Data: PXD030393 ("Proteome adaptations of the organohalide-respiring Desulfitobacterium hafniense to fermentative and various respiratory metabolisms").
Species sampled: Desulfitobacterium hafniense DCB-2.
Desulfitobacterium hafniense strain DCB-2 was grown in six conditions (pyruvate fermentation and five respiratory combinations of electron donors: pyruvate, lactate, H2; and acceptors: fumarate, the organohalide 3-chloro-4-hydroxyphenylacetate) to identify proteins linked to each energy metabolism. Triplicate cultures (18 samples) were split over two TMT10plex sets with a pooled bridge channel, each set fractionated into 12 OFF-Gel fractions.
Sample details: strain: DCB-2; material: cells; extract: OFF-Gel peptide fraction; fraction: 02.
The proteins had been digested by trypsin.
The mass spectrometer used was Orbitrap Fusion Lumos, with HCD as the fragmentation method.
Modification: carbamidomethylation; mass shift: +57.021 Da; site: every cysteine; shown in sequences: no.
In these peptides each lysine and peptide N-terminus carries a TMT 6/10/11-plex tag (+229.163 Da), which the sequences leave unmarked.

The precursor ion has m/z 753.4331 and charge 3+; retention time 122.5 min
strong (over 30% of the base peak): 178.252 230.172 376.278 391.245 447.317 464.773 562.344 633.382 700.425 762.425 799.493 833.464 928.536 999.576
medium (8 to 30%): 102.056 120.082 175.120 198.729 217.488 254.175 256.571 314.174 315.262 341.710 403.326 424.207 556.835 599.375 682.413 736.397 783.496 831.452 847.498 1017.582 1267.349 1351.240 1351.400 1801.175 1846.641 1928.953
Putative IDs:
1. VGNVTVEALEAIAEADAK	99%
Precursor mass error: +9.0 ppm
Intensity explained: 59%
Backbone bonds with an ion: 12 of 17
Protein: nitrite reductase (cytochrome; ammonia-forming) (Dhaf_4234, B8FUH1)
Protein's organism: Desulfitobacterium hafniense
Precursor neutral mass: 2257.277 Da
Order not fixed by the main ion series: V1-V4, L9-E10, A11-I12
Marked peaks:
376.278 → y1
447.317 → y2
562.344 → y3
633.382 → y4
762.425 → y5
833.464 → y6
1017.582 → y8
599.375 → b4
700.425 → b5
799.493 → b6
928.536 → b7
999.576 → b8
464.773 → y7-H2O 2+
682.413 → b5-H2O
314.174 → int(EAL)
102.056 → immonium E
230.172 → intact tag